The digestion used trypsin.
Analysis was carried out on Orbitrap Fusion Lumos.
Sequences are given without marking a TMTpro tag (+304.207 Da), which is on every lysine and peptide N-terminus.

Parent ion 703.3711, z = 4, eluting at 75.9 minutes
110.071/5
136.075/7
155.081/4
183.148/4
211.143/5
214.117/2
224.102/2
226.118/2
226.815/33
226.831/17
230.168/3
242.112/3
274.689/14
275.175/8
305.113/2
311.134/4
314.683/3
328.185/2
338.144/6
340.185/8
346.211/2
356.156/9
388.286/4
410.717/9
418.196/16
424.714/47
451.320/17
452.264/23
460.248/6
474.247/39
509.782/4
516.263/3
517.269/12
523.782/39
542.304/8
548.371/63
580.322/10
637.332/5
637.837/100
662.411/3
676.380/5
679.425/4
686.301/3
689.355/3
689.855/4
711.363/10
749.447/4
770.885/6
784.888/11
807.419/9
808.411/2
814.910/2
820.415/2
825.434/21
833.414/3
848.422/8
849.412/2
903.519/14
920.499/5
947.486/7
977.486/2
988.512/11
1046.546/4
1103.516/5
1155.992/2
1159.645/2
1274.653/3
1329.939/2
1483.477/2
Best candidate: GQ(+0.98)YGHVVIDMYPLEPGSNPK
Estimated confidence: probable
Molecular formula: C115[13C]14H198N26[15N]4O37S
Precursor neutral mass: 2809.455 Da
Assigned peaks:
637.837: b9 2+
548.371: y2
424.714: b5 2+
474.247: b6 2+
523.782: b7 2+
452.264: y6 2+
451.320: y1
903.519: y6
274.689: y2 2+
784.888: b11 2+
580.322: b8 2+
711.363: b4
356.156: PGSN internal
340.185: PLE internal
848.422: b5
136.075: imm Y
947.486: b6
110.071: imm H
211.143: PL internal
1046.546: b7
183.148: PL-CO internal
155.081: PG internal
749.447: y4
662.411: y3
242.112: PGS internal
833.414: b12 2+
328.185: VID internal
224.102: PGS-H2O internal
1159.645: b8